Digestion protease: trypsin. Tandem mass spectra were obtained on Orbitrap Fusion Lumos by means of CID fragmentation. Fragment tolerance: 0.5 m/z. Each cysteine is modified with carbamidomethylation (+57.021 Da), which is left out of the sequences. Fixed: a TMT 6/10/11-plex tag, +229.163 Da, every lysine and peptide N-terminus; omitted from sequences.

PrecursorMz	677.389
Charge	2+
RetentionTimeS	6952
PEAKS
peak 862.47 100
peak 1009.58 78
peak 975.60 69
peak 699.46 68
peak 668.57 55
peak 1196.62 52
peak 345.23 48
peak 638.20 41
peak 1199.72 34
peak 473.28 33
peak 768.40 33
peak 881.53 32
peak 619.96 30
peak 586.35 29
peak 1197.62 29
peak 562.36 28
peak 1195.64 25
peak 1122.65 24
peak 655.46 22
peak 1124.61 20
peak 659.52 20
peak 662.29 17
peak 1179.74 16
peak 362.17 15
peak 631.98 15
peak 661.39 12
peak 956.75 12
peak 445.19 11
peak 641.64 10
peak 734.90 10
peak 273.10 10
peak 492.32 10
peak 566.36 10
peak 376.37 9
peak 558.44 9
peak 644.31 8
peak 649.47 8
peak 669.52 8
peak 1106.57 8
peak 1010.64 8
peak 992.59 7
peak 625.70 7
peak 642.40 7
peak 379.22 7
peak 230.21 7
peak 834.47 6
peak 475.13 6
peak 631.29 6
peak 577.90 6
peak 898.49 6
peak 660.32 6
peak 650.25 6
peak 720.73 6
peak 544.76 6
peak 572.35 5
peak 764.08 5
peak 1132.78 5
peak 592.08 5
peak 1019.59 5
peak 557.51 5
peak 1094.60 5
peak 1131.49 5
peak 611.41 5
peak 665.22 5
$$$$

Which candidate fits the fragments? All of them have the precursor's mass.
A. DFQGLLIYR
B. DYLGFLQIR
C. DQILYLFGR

DQILYLFGR (C). b and y ions matched to peaks: 7 for A, 3 for B and 14 for C.

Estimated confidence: 99%
What each peak is:
* 345.23 = b1+
* 362.17 = y3-NH3+
* 379.22 = y3+
* 445.19 = a2+
* 473.28 = b2+
* 492.32 = y4+
* 558.44 = a3+
* 586.35 = b3+
* 655.46 = y5+
* 668.57 = precursor-H2O++
* 699.46 = b4+
* 768.40 = y6+
* 834.47 = a5+
* 862.47 = b5+
* 881.53 = y7+
* 975.60 = b6+
* 992.59 = y8-NH3+
* 1009.58 = y8+
* 1010.64 = y8+ isotope
* 1094.60 = a7+
* 1122.65 = b7+
* 1179.74 = b8+